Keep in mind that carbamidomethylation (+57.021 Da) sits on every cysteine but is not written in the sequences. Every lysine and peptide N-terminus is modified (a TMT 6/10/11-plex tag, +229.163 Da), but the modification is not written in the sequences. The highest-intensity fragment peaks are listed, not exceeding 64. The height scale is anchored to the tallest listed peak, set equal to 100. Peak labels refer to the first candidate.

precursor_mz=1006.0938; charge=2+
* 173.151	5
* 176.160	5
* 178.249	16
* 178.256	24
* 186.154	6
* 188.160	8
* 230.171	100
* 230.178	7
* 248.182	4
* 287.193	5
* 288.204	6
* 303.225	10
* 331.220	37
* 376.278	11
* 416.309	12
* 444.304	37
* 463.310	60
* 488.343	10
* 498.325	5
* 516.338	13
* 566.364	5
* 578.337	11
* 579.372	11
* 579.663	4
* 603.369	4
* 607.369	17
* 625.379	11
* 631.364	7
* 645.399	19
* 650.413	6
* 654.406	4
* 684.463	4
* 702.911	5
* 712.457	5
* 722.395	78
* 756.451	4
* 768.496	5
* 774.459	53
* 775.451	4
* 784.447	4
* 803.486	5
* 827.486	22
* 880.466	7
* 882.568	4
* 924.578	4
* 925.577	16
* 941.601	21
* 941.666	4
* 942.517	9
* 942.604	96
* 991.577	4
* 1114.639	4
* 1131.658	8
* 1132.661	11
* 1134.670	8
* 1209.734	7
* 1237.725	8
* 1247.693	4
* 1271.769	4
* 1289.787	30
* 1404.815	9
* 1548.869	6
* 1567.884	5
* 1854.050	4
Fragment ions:
mz,ion
376.278,y1
463.310,y2
578.337,y3
774.459,y5
566.364,y6++
1289.787,y8
645.399,y8++
1404.815,y9
702.911,y9++
1567.884,y10
784.447,y10++
331.220,b1
444.304,b2
607.369,b3
722.395,b4
880.466,b6
1237.725,b7
1548.869,b10
756.451,y5-H2O
1271.769,y8-H2O
303.225,a1
416.309,a2
579.372,a3
1209.734,a7
498.325,int(GTK-H2O)
516.338,int(GTK)
631.364,int(DGTK)
230.171,intact tag
Peptide call: TLYDGTKPVDSK, probability 0.99
Mods: only the fixed ones | Molecular formula: C82[13C]12H154N17[15N]3O27 | Calculated monoisotopic mass: 2010.1606 Da | Precursor mass error: +6.2 ppm | Protein match: Putative cell wall binding repeat 2-containing protein (Dhaf_4483, B8FWI6) | Location: 861-872 | Taxon: Desulfitobacterium hafniense | Termini: one end was not made by the enzyme | Order not fixed by the main ion series: G5-T6, P8-V9

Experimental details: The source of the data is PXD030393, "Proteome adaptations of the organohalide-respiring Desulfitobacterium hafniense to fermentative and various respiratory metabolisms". Organism: Desulfitobacterium hafniense DCB-2. The sample: strain: DCB-2; material: cells; extract: OFF-Gel peptide fraction; fraction: 07. Proteolysis: trypsin. Fragmentation: HCD; instrument: Orbitrap Fusion Lumos.